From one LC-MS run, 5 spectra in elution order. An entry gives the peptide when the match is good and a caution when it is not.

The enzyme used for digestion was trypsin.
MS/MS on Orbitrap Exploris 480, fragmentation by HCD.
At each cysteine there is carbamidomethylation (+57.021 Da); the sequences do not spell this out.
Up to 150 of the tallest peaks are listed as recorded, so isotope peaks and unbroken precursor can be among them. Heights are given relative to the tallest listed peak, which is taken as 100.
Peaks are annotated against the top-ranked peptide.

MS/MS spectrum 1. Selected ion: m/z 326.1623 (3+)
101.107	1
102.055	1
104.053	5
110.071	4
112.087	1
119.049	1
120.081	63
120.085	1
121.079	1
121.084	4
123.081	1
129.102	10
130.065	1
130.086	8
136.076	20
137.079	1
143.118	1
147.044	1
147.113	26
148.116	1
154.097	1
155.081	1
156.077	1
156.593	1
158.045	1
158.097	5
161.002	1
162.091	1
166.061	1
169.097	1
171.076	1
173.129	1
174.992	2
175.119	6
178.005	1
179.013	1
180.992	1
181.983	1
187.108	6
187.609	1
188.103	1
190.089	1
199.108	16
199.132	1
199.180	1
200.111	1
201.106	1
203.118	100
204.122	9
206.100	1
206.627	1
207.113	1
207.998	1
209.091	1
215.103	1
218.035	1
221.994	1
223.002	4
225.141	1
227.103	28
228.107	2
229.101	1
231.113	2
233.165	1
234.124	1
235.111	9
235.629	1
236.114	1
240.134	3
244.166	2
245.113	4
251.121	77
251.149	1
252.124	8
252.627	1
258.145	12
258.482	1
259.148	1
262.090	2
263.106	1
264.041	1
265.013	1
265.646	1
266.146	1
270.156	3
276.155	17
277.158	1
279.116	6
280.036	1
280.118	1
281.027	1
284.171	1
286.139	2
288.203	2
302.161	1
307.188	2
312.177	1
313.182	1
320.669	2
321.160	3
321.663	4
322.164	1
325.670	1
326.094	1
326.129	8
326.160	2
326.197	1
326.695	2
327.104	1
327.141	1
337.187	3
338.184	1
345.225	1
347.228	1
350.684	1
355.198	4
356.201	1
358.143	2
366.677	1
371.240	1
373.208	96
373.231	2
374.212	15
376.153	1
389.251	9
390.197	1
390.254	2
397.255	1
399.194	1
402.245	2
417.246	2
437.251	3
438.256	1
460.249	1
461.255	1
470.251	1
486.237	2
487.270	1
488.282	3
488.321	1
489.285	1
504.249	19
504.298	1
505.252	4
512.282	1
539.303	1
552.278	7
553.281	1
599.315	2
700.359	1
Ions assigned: no ion series assigned
Suggested sequence: no peptide assigned

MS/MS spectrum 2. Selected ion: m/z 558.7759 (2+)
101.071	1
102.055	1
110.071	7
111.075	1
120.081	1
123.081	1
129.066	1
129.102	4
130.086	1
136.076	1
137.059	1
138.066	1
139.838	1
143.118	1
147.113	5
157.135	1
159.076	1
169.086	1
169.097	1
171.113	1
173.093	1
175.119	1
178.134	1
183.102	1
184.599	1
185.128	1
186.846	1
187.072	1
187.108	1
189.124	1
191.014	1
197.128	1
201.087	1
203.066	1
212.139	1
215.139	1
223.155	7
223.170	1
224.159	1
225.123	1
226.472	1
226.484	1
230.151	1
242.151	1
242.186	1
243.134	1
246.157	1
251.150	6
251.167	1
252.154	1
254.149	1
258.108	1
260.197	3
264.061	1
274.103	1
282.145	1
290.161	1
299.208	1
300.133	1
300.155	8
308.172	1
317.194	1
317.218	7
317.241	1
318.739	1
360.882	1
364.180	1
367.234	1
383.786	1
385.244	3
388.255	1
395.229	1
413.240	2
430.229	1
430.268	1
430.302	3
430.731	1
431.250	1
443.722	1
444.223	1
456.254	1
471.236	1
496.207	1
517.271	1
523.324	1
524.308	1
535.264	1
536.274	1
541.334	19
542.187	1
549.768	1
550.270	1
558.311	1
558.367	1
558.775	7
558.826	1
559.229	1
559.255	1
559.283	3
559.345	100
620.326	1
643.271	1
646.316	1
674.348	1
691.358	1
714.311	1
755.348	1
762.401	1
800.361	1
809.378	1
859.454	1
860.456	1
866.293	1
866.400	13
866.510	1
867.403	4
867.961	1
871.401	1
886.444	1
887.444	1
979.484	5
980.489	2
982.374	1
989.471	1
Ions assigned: no ion series assigned
Suggested sequence: no peptide assigned

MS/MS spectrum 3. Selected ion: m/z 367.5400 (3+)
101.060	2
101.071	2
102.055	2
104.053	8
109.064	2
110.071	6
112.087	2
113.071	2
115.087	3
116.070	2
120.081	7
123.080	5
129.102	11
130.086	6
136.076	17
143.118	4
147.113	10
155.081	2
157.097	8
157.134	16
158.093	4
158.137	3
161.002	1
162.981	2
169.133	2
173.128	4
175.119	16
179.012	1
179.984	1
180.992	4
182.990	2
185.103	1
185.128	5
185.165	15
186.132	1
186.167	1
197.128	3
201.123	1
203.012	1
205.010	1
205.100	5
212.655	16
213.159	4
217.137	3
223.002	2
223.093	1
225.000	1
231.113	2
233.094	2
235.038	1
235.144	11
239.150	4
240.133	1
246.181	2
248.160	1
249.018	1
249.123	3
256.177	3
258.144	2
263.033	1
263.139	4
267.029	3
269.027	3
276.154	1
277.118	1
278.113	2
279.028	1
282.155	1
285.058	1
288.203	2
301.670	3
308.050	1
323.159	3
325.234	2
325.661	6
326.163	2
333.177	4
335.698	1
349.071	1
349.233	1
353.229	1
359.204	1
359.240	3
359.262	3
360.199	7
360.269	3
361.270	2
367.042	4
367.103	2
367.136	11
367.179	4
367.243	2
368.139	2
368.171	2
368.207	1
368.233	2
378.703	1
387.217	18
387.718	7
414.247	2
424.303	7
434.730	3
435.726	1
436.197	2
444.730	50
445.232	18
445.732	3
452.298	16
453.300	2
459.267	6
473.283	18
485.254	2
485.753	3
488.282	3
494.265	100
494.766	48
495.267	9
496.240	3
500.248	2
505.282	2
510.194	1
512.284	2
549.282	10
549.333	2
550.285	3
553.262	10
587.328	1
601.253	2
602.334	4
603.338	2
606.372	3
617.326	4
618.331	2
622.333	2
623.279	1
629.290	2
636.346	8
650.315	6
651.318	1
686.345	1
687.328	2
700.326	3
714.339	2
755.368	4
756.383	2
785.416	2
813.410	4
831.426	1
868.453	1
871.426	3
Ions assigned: 494.27 is y8++; 494.77 is y8++ isotope; 175.12 is y1; 495.27 is y8++ 2nd isotope; 158.09 is y1-NH3; 813.41 is b7; 359.24 is y3; 488.28 is y4; 485.75 is y8-NH3++; 485.25 is y8-H2O++; 112.09 is Imm-R-NH3; 102.06 is Imm-E; 785.42 is a7; 500.25 is b4; 288.20 is y2; 831.43 is y7
Suggested sequence: LRDDIEALR
Estimated probability: 0.70
Alternative assignments: anything else 0.30

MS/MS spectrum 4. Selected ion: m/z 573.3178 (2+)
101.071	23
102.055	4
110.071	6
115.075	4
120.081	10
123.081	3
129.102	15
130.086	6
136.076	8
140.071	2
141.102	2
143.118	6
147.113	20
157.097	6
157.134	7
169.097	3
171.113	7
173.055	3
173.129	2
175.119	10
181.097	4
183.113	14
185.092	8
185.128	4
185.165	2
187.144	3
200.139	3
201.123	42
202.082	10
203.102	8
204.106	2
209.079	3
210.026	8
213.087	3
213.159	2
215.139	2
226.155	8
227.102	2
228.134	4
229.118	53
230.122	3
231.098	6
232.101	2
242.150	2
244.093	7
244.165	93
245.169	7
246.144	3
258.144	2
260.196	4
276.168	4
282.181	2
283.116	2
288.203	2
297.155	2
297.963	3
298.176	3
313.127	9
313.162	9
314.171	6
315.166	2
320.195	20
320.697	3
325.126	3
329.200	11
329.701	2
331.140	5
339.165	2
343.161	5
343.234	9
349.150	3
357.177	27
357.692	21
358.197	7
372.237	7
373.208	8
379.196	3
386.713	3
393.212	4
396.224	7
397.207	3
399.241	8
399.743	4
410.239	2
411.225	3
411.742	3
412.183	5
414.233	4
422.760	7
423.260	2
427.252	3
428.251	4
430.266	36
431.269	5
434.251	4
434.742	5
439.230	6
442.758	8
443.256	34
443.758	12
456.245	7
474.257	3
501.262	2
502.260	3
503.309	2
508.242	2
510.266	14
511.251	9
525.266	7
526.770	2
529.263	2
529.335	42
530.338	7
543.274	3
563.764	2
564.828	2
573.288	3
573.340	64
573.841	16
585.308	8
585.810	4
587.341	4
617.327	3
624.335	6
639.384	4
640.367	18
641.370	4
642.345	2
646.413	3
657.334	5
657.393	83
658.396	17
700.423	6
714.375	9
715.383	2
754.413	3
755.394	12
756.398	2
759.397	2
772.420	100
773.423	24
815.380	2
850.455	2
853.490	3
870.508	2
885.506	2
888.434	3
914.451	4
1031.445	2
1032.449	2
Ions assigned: no ion series assigned
Suggested sequence: unknown

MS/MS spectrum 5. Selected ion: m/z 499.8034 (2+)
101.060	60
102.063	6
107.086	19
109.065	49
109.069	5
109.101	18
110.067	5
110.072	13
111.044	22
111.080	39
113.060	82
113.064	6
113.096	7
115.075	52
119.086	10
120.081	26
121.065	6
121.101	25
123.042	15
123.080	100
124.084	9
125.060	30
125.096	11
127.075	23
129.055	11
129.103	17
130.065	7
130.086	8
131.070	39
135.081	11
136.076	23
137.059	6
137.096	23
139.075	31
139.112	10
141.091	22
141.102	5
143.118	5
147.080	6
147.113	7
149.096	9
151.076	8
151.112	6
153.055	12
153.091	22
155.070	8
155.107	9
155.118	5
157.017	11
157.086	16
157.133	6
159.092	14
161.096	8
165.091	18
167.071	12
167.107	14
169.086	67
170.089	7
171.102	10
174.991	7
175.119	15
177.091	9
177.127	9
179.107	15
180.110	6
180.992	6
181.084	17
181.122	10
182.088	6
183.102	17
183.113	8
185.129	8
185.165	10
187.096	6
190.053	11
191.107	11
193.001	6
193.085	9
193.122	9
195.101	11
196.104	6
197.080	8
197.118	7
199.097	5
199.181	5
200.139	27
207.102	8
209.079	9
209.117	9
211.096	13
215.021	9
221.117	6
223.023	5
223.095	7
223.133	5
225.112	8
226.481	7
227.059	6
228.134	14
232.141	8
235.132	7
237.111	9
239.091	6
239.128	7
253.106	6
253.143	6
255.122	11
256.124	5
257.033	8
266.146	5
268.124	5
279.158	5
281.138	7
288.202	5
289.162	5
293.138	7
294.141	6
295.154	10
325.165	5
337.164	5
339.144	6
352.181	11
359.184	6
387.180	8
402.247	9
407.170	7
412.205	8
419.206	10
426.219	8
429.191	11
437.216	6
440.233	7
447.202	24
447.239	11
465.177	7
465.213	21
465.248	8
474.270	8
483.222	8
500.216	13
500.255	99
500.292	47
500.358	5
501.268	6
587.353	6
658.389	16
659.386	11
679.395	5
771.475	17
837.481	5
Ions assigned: no ion series assigned
Suggested sequence: unidentified